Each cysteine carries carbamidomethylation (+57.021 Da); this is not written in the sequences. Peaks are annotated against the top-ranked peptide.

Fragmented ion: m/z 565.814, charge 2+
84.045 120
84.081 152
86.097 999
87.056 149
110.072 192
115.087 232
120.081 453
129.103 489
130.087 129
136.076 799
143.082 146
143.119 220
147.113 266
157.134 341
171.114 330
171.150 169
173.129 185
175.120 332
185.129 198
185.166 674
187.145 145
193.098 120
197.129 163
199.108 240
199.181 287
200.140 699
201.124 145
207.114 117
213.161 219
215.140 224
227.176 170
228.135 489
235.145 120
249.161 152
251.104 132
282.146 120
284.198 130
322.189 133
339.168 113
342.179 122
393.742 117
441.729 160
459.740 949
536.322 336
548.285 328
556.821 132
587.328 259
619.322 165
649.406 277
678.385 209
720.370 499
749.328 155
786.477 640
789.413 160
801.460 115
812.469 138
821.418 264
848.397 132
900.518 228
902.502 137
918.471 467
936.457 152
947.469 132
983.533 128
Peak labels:
84.045: Imm-E-H2O
86.097: Imm-L/I
120.081: Imm-F
175.120: y1
185.166: a2
213.161: b2
322.189: y2
459.740: y8 2+
548.285: y4
619.322: y5
720.370: y6
821.418: y7
918.471: y8
Ranked matches: {"VIPTTAPEFR": "99%"}
Modified residues: none
Elemental formula: C52H83N13O15
Monoisotopic mass: 1129.6132 Da
Share of listed intensity explained: 33%
Order taken from the database: V1-I2, P7-E8

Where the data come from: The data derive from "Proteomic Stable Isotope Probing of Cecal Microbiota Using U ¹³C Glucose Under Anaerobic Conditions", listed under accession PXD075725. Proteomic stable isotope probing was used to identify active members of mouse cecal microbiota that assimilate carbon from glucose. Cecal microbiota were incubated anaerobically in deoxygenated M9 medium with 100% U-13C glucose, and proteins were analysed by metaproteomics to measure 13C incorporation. Sample details: organism: mouse cecal microbiota; treatment: 100% U-13C glucose labelling; medium: deoxygenated M9 medium with 0.3 g/L sodium thioglycolate; setting: anaerobic incubation. Digestion protease: trypsin. These are HCD spectra acquired on Orbitrap Fusion Lumos.